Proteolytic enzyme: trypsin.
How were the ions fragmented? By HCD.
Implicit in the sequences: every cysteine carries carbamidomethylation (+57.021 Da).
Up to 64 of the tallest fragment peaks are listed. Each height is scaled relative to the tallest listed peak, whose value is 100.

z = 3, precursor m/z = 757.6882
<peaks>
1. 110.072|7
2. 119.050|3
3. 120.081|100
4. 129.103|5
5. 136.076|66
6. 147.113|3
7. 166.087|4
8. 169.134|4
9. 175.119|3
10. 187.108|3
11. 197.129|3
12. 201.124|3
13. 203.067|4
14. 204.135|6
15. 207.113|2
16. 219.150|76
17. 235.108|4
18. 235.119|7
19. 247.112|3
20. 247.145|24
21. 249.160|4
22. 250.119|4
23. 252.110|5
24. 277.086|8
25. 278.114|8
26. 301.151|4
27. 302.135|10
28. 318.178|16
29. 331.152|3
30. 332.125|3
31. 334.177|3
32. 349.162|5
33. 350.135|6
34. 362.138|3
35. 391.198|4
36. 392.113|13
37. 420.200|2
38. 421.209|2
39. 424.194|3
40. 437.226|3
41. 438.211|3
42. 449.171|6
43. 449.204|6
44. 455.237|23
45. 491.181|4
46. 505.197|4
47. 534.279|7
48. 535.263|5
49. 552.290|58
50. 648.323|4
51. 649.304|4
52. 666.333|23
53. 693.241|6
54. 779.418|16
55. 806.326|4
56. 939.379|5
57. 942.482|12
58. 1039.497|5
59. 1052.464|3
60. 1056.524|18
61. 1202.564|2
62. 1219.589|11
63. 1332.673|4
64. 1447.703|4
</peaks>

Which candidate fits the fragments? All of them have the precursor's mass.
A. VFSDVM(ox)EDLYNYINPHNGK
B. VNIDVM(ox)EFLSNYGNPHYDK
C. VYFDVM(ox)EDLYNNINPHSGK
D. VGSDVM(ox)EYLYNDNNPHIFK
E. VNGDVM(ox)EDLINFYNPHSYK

A fits best. b and y ions matched: 17 for A, 1 for B, 2 for C, 2 for D and 1 for E.

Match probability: 99%
Labelled peaks: {"147.113": "y1", "204.135": "y2", "318.178": "y3", "455.237": "y4", "552.290": "y5", "666.333": "y6", "779.418": "y7", "942.482": "y8", "1056.524": "y9", "1219.589": "y10", "1332.673": "y11", "1447.703": "y12", "247.145": "b2", "334.177": "b3", "449.204": "b4", "939.379": "b8", "1052.464": "b9", "129.103": "y1-H2O", "187.108": "y2-NH3", "301.151": "y3-NH3", "437.226": "y4-H2O", "438.211": "y4-NH3", "535.263": "y5-NH3", "649.304": "y6-NH3", "1039.497": "y9-NH3", "1202.564": "y10-NH3", "219.150": "a2", "421.209": "a4", "203.067": "int(SD)", "207.113": "int(FS-CO)", "235.108": "int(FS)", "235.119": "int(PH)", "247.112": "int(VM(ox))", "250.119": "int(YN-CO)", "252.110": "int(HN)", "277.086": "int(M(ox)E)", "278.114": "int(YN)", "302.135": "int(SDV)", "332.125": "int(FSD-H2O)", "349.162": "int(NPH)", "350.135": "int(FSD)", "362.138": "int(DVM(ox))", "391.198": "int(LYN)", "392.113": "int(M(ox)ED)", "449.171": "int(SDVM(ox))", "491.181": "int(DVM(ox)E)", "505.197": "int(M(ox)EDL)", "110.072": "imm. H", "120.081": "imm. F", "136.076": "imm. Y"}